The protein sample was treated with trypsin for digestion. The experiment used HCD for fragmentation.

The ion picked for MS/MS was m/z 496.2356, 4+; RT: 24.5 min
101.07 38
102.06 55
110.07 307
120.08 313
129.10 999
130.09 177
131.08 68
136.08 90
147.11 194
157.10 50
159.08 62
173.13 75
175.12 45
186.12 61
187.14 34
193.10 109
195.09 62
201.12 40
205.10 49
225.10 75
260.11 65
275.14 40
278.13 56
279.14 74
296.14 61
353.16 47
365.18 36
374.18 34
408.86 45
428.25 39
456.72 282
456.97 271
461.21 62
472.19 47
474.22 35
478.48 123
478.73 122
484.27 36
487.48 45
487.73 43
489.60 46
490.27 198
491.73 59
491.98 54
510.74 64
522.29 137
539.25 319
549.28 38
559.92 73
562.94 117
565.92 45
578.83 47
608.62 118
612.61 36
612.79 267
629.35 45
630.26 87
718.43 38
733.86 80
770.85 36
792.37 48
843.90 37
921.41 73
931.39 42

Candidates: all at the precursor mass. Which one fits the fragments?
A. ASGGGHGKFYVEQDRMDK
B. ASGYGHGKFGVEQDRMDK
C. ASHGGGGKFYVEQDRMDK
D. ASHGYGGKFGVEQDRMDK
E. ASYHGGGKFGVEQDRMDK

Choice D (ASHGYGGKFGVEQDRMDK).

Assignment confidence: almost certain, 99%
Explained peaks: 129.10 -> y1-H2O; 539.25 -> y9^2; 120.08 -> F immonium; 110.07 -> H immonium; 456.72 -> y16^4; 456.97 -> y16^4 isotope; 612.79 -> y10^2; 147.11 -> y1; 130.09 -> y1-NH3; 478.48 -> y17^4; 478.73 -> y17^4 isotope; 608.62 -> y16^3; 562.94 -> y15^3; 136.08 -> Y immonium; 630.26 -> b7; 733.86 -> y13^2; 225.10 -> internal-SH; 921.41 -> y7; 131.08 -> a2; 510.74 -> y8^2; 461.21 -> y7^2; 195.09 -> internal-HG; 159.08 -> b2; 186.12 -> internal-GK; 296.14 -> b3; 491.73 -> prec-H2O^4; 278.13 -> b3-H2O; 102.06 -> E immonium; 491.98 -> prec-NH3^4; 157.10 -> internal-GV; 205.10 -> internal-FG; 792.37 -> y6; 353.16 -> b4; 408.86 -> y10^3; 275.14 -> y4^2; 549.28 -> y4; 101.07 -> Q immonium; 843.90 -> y15^2; 612.61 -> b17^3